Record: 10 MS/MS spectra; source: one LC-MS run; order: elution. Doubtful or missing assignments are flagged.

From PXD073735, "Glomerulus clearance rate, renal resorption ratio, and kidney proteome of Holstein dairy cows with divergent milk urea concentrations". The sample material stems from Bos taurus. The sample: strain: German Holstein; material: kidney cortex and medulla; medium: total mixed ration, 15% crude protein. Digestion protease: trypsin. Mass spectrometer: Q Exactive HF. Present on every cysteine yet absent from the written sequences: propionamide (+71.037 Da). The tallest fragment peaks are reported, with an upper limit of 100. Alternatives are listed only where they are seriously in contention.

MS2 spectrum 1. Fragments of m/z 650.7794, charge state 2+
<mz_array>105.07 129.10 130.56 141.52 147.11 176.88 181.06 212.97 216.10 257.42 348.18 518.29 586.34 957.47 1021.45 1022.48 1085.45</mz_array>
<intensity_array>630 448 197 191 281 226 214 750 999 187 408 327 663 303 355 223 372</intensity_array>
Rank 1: SQSM[Oxidation]DAM[Oxidation]GLSNK
Conf.: probable
Assigned peaks:
147.11: y1
216.10: b2
348.18: y3
518.29: y5
1021.45: y10-CH4SO
1085.45: y10

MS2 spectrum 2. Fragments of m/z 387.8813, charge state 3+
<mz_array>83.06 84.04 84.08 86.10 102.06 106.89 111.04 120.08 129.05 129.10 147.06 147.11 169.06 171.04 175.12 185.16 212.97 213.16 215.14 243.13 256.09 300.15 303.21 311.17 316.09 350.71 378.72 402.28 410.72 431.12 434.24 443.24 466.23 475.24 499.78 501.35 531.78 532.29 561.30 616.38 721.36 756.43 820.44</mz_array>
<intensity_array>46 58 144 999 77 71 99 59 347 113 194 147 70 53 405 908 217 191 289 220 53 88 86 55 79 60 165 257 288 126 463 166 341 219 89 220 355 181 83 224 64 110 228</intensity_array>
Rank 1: VLEGM[Oxidation]DVVRK
Conf.: secure
Assigned peaks:
84.04: immonium E-H2O
84.08: immonium K-NH3
86.10: immonium L/I
102.06: immonium E
129.10: y1-H2O
147.11: y1
185.16: a2
213.16: b2
215.14: LE-CO internal
243.13: LE internal
300.15: LEG internal
303.21: y2
378.72: y7-CH4SO++
402.28: y3
410.72: y7++
443.24: y8-CH4SO++
466.23: y8-H2O++
475.24: y8++
499.78: y9-CH4SO++
501.35: y4
531.78: y9++
616.38: y5
756.43: y7-CH4SO
820.44: y7

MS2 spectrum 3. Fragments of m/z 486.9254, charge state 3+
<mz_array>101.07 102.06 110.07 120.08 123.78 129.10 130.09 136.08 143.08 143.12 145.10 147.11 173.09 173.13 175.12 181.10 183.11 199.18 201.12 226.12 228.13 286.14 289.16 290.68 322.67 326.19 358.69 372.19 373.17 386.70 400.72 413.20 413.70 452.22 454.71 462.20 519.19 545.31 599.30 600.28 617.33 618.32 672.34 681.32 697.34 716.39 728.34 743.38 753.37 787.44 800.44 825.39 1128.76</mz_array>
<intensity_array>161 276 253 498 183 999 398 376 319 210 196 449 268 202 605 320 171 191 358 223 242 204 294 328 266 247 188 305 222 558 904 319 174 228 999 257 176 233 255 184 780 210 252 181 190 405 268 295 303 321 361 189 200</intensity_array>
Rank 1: M[Oxidation]EKGPIAVNIQDK
Conf.: probable
Assigned peaks:
101.07: immonium Q
102.06: immonium E
129.10: y1-H2O
130.09: y1-NH3
147.11: y1
358.69: y6++
372.19: b7++
373.17: y3-NH3
462.20: b4
617.33: y5
672.34: b6
716.39: y6
743.38: b7
787.44: y7

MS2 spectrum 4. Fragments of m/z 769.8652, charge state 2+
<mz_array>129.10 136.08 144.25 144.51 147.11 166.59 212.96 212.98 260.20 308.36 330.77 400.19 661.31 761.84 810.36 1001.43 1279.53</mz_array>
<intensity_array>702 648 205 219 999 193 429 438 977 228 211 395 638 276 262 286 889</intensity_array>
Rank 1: RQDFNPNEYDLK
Conf.: probable
Assigned peaks:
129.10: y1-H2O
136.08: immonium Y
147.11: y1
260.20: y2
400.19: b3
661.31: b5
1279.53: b10

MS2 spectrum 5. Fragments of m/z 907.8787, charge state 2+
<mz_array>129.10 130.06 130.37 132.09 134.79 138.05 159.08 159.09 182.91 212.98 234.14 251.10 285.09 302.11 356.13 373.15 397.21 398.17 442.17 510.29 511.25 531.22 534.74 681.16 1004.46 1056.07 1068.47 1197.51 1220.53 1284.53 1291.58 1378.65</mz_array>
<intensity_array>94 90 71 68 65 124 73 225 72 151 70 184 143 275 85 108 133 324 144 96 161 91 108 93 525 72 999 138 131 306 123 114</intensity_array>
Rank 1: WDASASEPEYM[Oxidation]EEVR
Conf.: probable
Assigned peaks:
159.08: AS internal
159.09: immonium W
302.11: b2
373.15: b3
442.17: b4-H2O
531.22: b5
534.74: y8++
1004.46: y8-CH4SO
1068.47: y8
1197.51: y9
1284.53: y10
1291.58: y11-CH4SO

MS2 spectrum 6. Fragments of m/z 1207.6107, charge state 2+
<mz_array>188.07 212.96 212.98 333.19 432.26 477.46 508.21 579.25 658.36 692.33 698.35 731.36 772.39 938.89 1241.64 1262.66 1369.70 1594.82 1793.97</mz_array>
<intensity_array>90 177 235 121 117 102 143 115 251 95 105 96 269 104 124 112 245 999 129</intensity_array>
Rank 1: LASYWAQPQGALQEVNPEVWK
Conf.: probable
Assigned peaks:
333.19: y2
432.26: y3
508.21: ASYW internal
658.36: y5
692.33: b6
772.39: y6
1241.64: y10
1369.70: y12
1594.82: y14

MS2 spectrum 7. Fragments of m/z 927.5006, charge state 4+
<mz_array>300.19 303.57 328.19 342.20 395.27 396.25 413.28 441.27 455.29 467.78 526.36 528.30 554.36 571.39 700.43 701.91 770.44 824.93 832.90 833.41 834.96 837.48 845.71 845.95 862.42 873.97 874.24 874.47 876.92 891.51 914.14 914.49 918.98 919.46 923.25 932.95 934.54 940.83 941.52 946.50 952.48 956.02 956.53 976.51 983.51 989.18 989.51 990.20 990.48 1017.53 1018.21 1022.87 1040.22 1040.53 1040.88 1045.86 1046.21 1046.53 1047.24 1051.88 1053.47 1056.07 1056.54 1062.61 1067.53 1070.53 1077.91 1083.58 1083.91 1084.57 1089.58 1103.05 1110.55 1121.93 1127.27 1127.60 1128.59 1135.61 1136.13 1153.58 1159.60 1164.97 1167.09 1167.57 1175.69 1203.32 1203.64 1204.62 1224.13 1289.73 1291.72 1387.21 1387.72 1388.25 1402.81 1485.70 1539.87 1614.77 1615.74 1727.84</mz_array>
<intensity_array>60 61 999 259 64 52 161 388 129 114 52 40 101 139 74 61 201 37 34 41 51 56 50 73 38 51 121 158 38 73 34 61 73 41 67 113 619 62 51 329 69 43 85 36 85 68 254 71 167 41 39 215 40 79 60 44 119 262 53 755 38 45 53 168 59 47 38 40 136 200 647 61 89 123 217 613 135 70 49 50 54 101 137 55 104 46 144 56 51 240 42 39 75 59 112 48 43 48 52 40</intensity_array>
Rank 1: VDLLLSTQPGREEGTSLELEHLNLQPHEGLLLR
Conf.: secure
Assigned peaks:
300.19: a3
328.19: b3
342.20: y6-NH3++
413.28: a4
441.27: b4
455.29: DLLL internal
467.78: y8++
526.36: a5
554.36: b5
571.39: y5
700.43: y6
701.91: y12++
770.44: y13++
834.96: y14++
837.48: y7
845.71: y30++++
845.95: y30++++ isotope
873.97: y31++++
891.51: y15++
914.14: y24+++
923.25: p-NH3++++
934.54: y8
946.50: y25+++
956.02: y16++
956.53: y16++ isotope
989.18: y26+++
1022.87: y27+++
1046.21: b28+++
1051.88: y28+++
1062.61: y9
1084.57: b20++
1089.58: y29+++
1127.27: y30+++
1127.60: y30+++ isotope
1164.97: y31+++
1175.69: y10
1203.32: y32+++
1289.73: y11
1291.72: b12-H2O
1387.21: b25++
1387.72: b25++ isotope
1402.81: y12
1539.87: y13

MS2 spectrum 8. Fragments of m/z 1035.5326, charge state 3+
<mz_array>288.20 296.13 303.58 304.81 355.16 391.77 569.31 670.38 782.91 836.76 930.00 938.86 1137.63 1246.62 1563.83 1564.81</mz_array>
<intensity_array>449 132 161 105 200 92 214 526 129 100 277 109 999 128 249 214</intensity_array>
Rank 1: VLQYGDVEEGVGPPTPESLPEQLPVADIR
Conf.: uncertain
Assigned peaks:
288.20: y2
355.16: PEQ internal
569.31: y10++
670.38: y6
930.00: y17++
1137.63: y10
1246.62: b12
1563.83: y14

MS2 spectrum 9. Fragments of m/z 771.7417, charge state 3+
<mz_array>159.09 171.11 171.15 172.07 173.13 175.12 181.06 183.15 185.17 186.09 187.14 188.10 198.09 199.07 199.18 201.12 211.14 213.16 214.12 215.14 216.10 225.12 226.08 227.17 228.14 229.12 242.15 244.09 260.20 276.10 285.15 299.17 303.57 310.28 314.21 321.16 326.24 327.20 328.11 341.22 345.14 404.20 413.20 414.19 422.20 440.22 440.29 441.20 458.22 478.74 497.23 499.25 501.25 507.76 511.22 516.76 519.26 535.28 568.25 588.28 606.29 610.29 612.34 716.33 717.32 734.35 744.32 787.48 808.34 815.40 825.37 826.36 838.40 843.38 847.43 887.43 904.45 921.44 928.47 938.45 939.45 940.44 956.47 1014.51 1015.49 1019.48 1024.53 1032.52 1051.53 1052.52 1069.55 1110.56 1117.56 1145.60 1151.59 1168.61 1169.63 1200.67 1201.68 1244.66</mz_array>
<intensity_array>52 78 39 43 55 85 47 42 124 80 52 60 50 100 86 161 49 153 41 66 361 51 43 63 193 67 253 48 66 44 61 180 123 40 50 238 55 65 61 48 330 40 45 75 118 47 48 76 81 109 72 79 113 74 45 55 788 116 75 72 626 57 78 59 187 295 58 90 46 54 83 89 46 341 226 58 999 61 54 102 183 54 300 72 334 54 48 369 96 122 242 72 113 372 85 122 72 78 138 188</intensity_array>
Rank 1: TNELGDGGVLLVLQGLQSPTCK
Conf.: secure
Assigned peaks:
171.11: LG internal
185.17: VL-CO internal
186.09: QG internal
188.10: a2
198.09: b2-H2O
199.07: b2-NH3
199.18: LL-CO internal
213.16: VL internal
214.12: GGV internal
216.10: b2
226.08: NE-H2O internal
227.17: LL internal
242.15: LQ internal
244.09: NE internal
299.17: LQG internal
321.16: y2
326.24: VLL internal
327.20: GGVL internal
328.11: b3-NH3
341.22: VLQ internal
345.14: b3
404.20: y3-H2O
422.20: y3
440.22: b4-H2O
441.20: b4-NH3
458.22: b4
501.25: y4-H2O
507.76: y9-H2O++
516.76: y9++
519.26: y4
588.28: y5-H2O
606.29: y5
716.33: y6-H2O
717.32: y6-NH3
734.35: y6
744.32: b8
825.37: b9-H2O
826.36: b9-NH3
843.38: b9
847.43: y7
887.43: y8-NH3
904.45: y8
928.47: a10
938.45: b10-H2O
939.45: b10-NH3
956.47: b10
1014.51: y9-H2O
1015.49: y9-NH3
1032.52: y9
1051.53: b11-H2O
1052.52: b11-NH3
1069.55: b11
1145.60: y10
1151.59: b12-NH3
1168.61: b12
1244.66: y11

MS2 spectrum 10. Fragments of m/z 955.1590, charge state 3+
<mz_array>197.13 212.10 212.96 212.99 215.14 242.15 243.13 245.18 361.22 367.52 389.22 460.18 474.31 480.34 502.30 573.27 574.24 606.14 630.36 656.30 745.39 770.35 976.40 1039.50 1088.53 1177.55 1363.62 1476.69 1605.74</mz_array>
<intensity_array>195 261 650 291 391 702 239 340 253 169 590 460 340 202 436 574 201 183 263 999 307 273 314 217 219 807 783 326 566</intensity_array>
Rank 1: GLAFIQDPDGYWIEILNPNTM[Oxidation]ITII
Conf.: probable
Assigned peaks:
197.13: IT-H2O internal
212.10: NP internal
215.14: IT internal
242.15: b3
243.13: IE internal
245.18: y2
361.22: a4
389.22: b4
460.18: PNTM[Oxidation] internal
474.31: a5
502.30: b5
573.27: PNTM[Oxidation]I internal
630.36: b6
745.39: b7
1177.55: b11
1363.62: b12
1476.69: b13
1605.74: b14